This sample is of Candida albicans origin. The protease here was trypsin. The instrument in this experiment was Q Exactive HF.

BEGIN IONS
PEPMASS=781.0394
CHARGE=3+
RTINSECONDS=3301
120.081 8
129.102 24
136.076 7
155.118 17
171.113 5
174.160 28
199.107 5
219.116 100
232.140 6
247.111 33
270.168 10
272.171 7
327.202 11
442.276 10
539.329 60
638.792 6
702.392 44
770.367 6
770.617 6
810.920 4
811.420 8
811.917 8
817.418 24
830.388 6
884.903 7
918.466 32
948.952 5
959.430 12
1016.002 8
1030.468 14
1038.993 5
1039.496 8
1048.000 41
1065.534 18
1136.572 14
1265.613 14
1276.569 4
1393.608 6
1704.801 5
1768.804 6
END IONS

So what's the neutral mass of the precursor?
2340.096 Da, found by subtracting 1.00728 from the m/z and multiplying the difference by 3.

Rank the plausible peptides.
M[+15.9949]VPTKPM[+15.9949]C[+57.0215]VEAFTDYPPLGR (98%)

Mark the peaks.
232.140 (y2+); 442.276 (y4+); 539.329 (y5+); 270.168 (y5++); 702.392 (y6+); 817.418 (y7+); 918.466 (y8+); 1065.534 (y9+); 1136.572 (y10+); 1265.613 (y11+); 1768.804 (y15+); 884.903 (y15++); 948.952 (y16++); 1048.000 (y18++); 247.111 (b2+); 1276.569 (b11+); 638.792 (b11++); 1704.801 (y15-CH4SO+); 1016.002 (y18-CH4SO++); 1038.993 (y18-H2O++); 1039.496 (y18-NH3++); 219.116 (a2+); 171.113 (int. LG); 199.107 (int. PT); 327.202 (int. PTK); 120.081 (Imm-F); 136.076 (Imm-Y)

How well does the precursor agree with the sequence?
Calculated m/z 781.0390 implies an error of +0.5 ppm.

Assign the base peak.
It is a2+ at m/z 219.116: the first 2 residues (MV), charge 1+, minus CO.

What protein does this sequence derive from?
Elongation factor 1-alpha 1 (TEF1, P0CY35), residues 402 to 421.